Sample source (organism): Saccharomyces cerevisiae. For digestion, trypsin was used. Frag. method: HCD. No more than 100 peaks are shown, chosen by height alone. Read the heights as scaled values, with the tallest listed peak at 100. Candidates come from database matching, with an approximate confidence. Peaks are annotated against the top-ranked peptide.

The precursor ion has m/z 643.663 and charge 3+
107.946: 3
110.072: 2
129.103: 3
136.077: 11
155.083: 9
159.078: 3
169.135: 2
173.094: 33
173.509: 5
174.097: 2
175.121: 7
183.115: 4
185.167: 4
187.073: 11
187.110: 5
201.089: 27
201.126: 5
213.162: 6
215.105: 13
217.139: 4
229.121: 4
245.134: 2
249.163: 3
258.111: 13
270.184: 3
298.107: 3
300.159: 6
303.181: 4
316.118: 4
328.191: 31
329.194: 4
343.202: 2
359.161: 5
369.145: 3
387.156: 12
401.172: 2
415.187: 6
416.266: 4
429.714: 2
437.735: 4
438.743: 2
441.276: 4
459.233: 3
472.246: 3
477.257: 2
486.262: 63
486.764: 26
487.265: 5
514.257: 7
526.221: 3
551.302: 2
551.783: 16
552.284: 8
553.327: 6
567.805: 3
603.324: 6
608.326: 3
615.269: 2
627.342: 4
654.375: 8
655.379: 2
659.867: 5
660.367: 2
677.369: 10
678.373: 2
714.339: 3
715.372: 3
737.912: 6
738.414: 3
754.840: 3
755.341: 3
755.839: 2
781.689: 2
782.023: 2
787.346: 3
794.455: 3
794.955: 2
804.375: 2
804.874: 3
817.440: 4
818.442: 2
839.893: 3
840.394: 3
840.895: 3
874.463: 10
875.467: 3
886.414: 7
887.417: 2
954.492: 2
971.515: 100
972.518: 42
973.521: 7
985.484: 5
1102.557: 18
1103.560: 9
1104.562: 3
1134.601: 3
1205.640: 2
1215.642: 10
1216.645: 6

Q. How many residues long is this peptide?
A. 17 residues long.

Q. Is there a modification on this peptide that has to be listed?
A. No, nothing to report.

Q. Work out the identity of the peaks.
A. immonium H at 110.07, immonium Y at 136.08, int(PG) at 155.08, int(EG-CO) at 159.08, a2 at 173.09, a2 M+1 at 174.10, y1 at 175.12, int(VL-CO) at 185.17, int(EG) at 187.07, int(DV-CO) at 187.11, b2 at 201.09, int(ID-CO) at 201.13, int(VL) at 213.16, int(DV) at 215.11, int(LM-CO) at 217.14, int(ID) at 229.12, int(LM) at 245.13, b3 at 258.11, int(EGE-H2O) at 298.11, int(GEI) at 300.16, y2 at 303.18, int(EGE) at 316.12, int(IDV) at 328.19, int(IDV) M+1 at 329.19, a4 at 359.16, b4-H2O at 369.15, b4 at 387.16, int(GEID) at 415.19, y3 at 416.27, y7²⁺ at 437.74, int(IDVL) at 441.28, int(DVLM) at 459.23, y8-H2O²⁺ at 477.26, y8²⁺ at 486.26, y8²⁺ M+1 at 486.76, y8²⁺ M+2 at 487.27, y9²⁺ at 551.78, y9²⁺ M+1 at 552.28, y4 at 553.33, y10²⁺ at 608.33, b6 at 615.27, y5 at 654.38, y5 M+1 at 655.38, b7 at 714.34, y12²⁺ at 715.37, y6 at 817.44, y6 M+1 at 818.44, y7 at 874.46, y7 M+1 at 875.47, y8-NH3 at 954.49, y8 at 971.52, y8 M+1 at 972.52, y8 M+2 at 973.52, y9 at 1102.56, y9 M+1 at 1103.56, y9 M+2 at 1104.56, y10 at 1215.64, y10 M+1 at 1216.65

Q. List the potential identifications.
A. AEGEIDVLMPGYTHLQR (secure)

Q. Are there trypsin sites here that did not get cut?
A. None.

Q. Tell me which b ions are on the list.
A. b2, b3, b4, b6 and b7.